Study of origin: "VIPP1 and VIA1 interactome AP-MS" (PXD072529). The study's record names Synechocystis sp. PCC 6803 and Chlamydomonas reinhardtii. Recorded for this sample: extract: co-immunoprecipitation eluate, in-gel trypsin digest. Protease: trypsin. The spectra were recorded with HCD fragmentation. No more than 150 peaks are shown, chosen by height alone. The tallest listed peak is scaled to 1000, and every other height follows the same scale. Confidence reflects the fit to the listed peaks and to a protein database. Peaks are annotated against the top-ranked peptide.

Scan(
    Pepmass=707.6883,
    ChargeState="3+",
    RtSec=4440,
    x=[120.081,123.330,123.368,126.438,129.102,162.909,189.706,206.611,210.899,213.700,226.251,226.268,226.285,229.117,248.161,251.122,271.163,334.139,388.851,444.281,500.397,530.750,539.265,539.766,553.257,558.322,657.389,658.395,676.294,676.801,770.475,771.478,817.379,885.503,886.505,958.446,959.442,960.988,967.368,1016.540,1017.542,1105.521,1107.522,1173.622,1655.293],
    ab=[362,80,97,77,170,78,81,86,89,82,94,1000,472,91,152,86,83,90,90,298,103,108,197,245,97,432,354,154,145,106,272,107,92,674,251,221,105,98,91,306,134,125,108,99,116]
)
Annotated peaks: y8 885.503 | y5 558.322 | immonium F 120.081 | y6 657.389 | y9 1016.540 | y4 444.281 | y7 770.475 | y8 13C 886.505 | b8 958.446 | b2^2 129.102 | y6 13C 658.395 | y2 248.161 | b11^2 676.294 | y9 13C 1017.542 | b9 1105.521 | y7 13C 771.478 | b11^2 13C 676.801 | b8 13C 959.442 | b9^2 553.257 | internal VE 229.117
First choice: KKVEEDDNFMDLVNPVTK (confident, 99%)
Mods: none
Monoisotopic mass: 2120.0460 Da
Precursor error: -1.4 ppm
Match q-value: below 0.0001
Protein: glutamate--tRNA ligase (CHLRE_11g467547v5, A8JF35)
Location: 678-695
Taxon: Chlamydomonas reinhardtii
Neutral mass: 2120.043 Da
Order taken from the database: V3-N8, P15-V16, T17-K18